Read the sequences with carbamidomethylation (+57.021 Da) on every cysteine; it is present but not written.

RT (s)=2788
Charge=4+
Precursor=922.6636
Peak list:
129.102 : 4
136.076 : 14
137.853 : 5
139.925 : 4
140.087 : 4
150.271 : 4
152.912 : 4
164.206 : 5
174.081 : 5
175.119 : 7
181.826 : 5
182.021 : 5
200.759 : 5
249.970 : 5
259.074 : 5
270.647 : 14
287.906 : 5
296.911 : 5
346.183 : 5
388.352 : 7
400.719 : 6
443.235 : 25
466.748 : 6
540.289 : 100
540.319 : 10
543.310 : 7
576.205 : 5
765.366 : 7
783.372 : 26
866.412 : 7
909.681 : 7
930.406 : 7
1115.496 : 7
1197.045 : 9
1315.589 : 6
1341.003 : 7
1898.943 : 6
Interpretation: EGNDFYHEM[+15.9949]TDSNVIDKVSLVYGQM[+15.9949]NEPPGNR
Confidence: 90%
Chemical formula: C156H235N43O57S2; Calculated monoisotopic mass: 3686.6253 Da; Precursor mass error: -0.0 ppm; Intensity explained: 62%; Backbone bonds with an ion: 8 of 31; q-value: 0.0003; Taxon: Escherichia coli
Ion assignments: 136.076 (Imm-Y), 175.119 (y1), 270.647 (y5++), 346.183 (y3), 443.235 (y4), 540.289 (y5), 765.366 (y7-H2O), 783.372 (y7), 866.412 (y8-CH4SO), 930.406 (y8), 1115.496 (y10), 1315.589 (b23++)

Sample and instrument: The sample was taken from Escherichia coli. Conditions of this sample: material: Fanconi anaemia monoubiquitin ligase complex; extract: SCX fractionation; fraction: SCX 25 to 28. The digest was prepared with trypsin. Acquisition instrument: Q Exactive.